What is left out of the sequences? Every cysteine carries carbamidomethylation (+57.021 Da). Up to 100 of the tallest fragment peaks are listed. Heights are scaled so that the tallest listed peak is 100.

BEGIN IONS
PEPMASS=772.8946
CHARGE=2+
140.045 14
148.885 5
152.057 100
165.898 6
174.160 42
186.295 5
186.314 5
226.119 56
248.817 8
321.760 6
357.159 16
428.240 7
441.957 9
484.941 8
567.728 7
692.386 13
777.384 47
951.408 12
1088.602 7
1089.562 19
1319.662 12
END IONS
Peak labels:
ion	m/z
y7	777.384
y10 +AQI	1089.562
y12 +MV	1319.662
b2 +PQ	226.119
b3 +M	357.159
Putative peptide: PQMVAQIPMSSIDK 90%
Modifications: none
Elemental formula: C66H113N17O21S2
Calculated mass: 1543.7738 Da
Share of listed intensity explained: 37%
Bonds covered: 4 of 13
Protein match: FACT complex subunit spt-16 (spt-16, Q9N5R9)
Residues: 868-881
Organism: Caenorhabditis elegans
Neutral mass: 1543.775 Da

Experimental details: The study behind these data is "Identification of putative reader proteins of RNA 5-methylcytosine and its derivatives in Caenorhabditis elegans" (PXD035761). Source species: Caenorhabditis elegans. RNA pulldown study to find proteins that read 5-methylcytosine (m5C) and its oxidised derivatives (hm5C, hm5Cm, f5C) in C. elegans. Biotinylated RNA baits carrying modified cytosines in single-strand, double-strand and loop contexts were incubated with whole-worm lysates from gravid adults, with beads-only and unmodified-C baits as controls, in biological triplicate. The digesting enzyme was trypsin. Mass spectrometer used: Q Exactive. Peaks come from MaxQuant's processed lists, in which most multiply charged fragments are given as 1+.